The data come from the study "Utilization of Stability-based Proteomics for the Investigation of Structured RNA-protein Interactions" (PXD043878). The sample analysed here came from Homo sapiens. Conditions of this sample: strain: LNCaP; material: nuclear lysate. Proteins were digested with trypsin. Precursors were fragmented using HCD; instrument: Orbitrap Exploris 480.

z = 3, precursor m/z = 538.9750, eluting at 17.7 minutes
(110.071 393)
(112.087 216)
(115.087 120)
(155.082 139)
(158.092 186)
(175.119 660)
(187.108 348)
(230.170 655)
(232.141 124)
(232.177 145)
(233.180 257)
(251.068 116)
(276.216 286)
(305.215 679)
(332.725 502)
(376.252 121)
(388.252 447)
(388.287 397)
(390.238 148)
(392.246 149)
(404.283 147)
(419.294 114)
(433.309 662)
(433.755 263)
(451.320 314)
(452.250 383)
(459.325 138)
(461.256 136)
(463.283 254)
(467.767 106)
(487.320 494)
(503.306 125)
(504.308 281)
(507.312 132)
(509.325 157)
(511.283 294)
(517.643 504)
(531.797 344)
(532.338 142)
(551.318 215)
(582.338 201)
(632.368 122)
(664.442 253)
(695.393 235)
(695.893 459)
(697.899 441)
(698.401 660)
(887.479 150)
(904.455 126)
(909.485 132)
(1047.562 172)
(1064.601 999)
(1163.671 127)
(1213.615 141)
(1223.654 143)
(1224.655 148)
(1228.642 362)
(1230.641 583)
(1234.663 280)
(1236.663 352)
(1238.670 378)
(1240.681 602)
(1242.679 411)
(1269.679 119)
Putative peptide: [+304.2071]-M[+15.9949]VPTSDK[+304.2071]GR (99%)
Modifications: a TMTpro tag on the N-terminus, oxidation on M1 and a TMTpro tag on K7; Elemental formula: C56[13C]14H121N15[15N]4O21S; Theoretical neutral mass: 1613.9056 Da; Intensity explained: 32%; Cleavages seen: 7 of 8; Source protein: Elongation factor 2 (EEF2, P13639); Observed mass: 1613.903 Da; Residues the ladder does not order: P3-T4
Assignments: 112.09 imm R-NH3, 158.09 y1-NH3, 175.12 y1, 232.14 y2, 305.22 whole tag, 332.73 y3²⁺, 390.24 y4²⁺, 433.76 y5²⁺, 452.25 b1, 487.32 b2-CH4SO, 517.64 prec-CH4SO³⁺, 551.32 b2, 582.34 y8²⁺, 664.44 y3, 887.48 b6-CH4SO, 1064.60 y7, 1163.67 y8